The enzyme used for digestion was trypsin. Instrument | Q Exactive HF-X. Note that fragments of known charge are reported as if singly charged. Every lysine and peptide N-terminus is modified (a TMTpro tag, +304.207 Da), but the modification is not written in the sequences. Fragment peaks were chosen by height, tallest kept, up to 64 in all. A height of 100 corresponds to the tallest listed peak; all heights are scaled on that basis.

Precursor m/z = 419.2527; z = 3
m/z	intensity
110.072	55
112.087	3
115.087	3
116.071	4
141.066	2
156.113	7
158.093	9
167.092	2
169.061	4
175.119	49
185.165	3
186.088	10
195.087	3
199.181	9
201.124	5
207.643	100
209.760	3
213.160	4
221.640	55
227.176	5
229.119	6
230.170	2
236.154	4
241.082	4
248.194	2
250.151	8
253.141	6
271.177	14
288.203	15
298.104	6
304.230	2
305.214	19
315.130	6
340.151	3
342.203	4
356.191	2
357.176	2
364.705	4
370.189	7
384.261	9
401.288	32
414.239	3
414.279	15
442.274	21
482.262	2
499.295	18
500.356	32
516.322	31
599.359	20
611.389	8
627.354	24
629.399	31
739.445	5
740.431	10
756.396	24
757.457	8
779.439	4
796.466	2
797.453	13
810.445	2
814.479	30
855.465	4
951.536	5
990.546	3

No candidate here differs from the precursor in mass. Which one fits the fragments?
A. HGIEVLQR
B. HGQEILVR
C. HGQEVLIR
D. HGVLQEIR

C. The matched b and y ions number 7 for A, 11 for B, 14 for C and 8 for D.

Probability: 0.99
Peak identities: b(1)(2+) 221.640, imm H 110.072, y(1) 175.119, y(3) 401.288, y(4) 500.356, y(5) 629.399, y(7) 814.479, b(4) 756.396, b(3) 627.354, b(1) 442.274, a(3) 599.359, intact tag 305.214, b(2) 499.295, y(2) 288.203, a(1) 414.279, y(2)-NH3 271.177, y(7)-NH3 797.453, int GQ 186.088, y(6)-NH3 740.431, y(1)-NH3 158.093, int LI-CO 199.181, y(3)-NH3 384.261, y(5)-H2O 611.389, y(6) 757.457, b(2)(2+) 250.151, b(4)-NH3(2+) 370.189, int EV 229.119, int GQE 315.130, int EV-CO 201.124, int LI 227.176, y(6)-H2O 739.445, int VL 213.160, int EVL 342.203, b(5) 855.465, imm R-NH3 112.087, int VL-CO 185.165, int QEV 357.176, y(7)-H2O 796.466